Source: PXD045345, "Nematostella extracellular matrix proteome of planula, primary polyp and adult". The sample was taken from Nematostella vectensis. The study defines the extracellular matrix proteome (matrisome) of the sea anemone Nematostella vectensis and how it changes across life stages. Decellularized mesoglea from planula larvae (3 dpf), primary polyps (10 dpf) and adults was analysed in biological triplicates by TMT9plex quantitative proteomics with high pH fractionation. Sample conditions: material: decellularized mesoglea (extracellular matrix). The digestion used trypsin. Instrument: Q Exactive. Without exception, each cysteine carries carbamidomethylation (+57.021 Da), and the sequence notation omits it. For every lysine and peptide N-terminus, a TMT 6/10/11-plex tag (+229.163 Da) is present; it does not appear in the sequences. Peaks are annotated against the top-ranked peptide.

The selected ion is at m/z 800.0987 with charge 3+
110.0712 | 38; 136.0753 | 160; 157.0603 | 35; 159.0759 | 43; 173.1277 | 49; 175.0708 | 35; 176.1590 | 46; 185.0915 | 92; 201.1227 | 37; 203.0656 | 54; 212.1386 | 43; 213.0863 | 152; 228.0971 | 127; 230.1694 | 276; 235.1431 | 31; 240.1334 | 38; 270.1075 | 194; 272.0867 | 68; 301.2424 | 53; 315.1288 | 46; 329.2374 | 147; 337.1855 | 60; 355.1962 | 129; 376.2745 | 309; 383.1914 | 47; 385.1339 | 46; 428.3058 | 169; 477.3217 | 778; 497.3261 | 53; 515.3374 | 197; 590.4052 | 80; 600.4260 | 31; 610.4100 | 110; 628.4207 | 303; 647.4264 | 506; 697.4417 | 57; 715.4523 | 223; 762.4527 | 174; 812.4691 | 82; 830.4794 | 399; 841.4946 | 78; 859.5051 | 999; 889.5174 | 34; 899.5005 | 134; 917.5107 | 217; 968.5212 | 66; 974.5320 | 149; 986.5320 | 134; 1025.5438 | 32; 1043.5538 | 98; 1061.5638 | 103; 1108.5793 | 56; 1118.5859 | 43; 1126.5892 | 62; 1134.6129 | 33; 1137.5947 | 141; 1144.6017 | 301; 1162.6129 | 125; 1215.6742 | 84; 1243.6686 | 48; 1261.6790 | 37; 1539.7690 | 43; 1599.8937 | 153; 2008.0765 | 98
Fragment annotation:
- 376.2745: y1 +K
- 477.3217: y2 +T
- 590.4052: y3 +I
- 647.4264: y4 +G
- 762.4527: y5 +D
- 859.5051: y6 +P
- 974.5320: y7 +D
- 1137.5947: y8 +Y
- 329.2374: b1 +V
- 428.3058: b2 +V
- 515.3374: b3 +S
- 628.4207: b4 +L
- 715.4523: b5 +S
- 830.4794: b6 +D
- 917.5107: b7 +S
- 1061.5638: b9 +SG
- 1162.6129: b10 +T
- 1261.6790: b11 +V
- 1539.7690: b13 +YD
- 841.4946: y6-18
- 497.3261: b3-18
- 610.4100: b4-18
- 697.4417: b5-18
- 812.4691: b6-18
- 899.5005: b7-18
- 986.5320: b8-18
- 1043.5538: b9-18
- 1144.6017: b10-18
- 1243.6686: b11-18
- 301.2424: a1
- 600.4260: a4
- 889.5174: a7
- 1134.6129: a10
- 157.0603: SS-18 internal
- 159.0759: GT internal
- 173.1277: SL-28 internal
- 175.0708: SS internal
- 185.0915: DP-28 internal
- 201.1227: SL internal
- 203.0656: SD internal
- 213.0863: DP internal
- 270.1075: PDG internal
- 383.1914: PDGI internal
- 385.1339: DPDG internal
- 136.0753: imm Y
- 230.1694: intact tag
Assignment: VVSLSDSSGTVYDPDGITK (prob. 99%)
Modified residues: only the fixed ones | Chemical formula: C99[13C]8H174N22[15N]2O37 | Mass error: +2.6 ppm | Explained intensity: 86% | Bond coverage: 17 of 18 | Protein match: Glutamate dehydrogenase (NEMVEDRAFT_v1g227888, A7RFX2) | Position in protein: 264-282